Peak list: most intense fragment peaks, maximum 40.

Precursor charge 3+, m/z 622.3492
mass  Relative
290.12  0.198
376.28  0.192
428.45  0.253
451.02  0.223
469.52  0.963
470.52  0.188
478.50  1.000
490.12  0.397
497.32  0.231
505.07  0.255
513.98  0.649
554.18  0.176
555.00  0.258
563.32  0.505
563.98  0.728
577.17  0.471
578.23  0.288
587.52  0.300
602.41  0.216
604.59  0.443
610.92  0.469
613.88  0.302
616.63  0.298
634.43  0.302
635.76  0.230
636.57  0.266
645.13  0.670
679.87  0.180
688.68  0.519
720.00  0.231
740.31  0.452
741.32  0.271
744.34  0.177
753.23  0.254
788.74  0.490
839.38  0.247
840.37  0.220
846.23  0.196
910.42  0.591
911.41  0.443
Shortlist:
- K[TMT6plex]LGVQTVAVYSEADR [good]
- [TMT6plex]-KLGVQTVAVYSEADR [speculative]
The doubt is over which residue is modified.
Chemical formula: C79[13C]4H138N21[15N]O26 | Precursor error: +0.0 ppm | Backbone bonds with an ion: 8 of 14 | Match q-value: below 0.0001 | Protein's organism: Homo sapiens | Order taken from the database: K1-V7
Fragment annotation, taking the likeliest candidate: {"y2": 290.12, "y4": 490.12, "y5": 577.17, "y6": 740.31, "y7": 839.38, "y8": 910.42, "b7²⁺": 478.50, "b8²⁺": 513.98, "b9²⁺": 563.32, "b10²⁺": 645.13, "b11²⁺": 688.68, "b12²⁺": 753.23, "b13²⁺": 788.74, "b14²⁺": 846.23, "y9²⁺ or b8-H2O²⁺": 505.07, "parent-H2O³⁺": 616.63, "y6 M+1": 741.32, "y8 M+1": 911.41}

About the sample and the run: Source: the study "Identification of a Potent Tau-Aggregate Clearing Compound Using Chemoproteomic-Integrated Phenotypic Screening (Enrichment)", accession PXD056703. organism=Homo sapiens. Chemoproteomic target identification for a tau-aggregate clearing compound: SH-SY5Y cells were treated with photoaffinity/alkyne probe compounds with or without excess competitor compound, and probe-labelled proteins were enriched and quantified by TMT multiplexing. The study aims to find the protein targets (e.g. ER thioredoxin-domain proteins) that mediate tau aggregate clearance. Experimental condition: strain: SH-SY5Y; material: cell lysate; extract: streptavidin enrichment of probe-labelled proteins. Proteolytic enzyme: trypsin. Instrument used: Orbitrap Fusion Lumos. Fragmentation used: CID. Expect fragment mass errors of up to 0.5 m/z.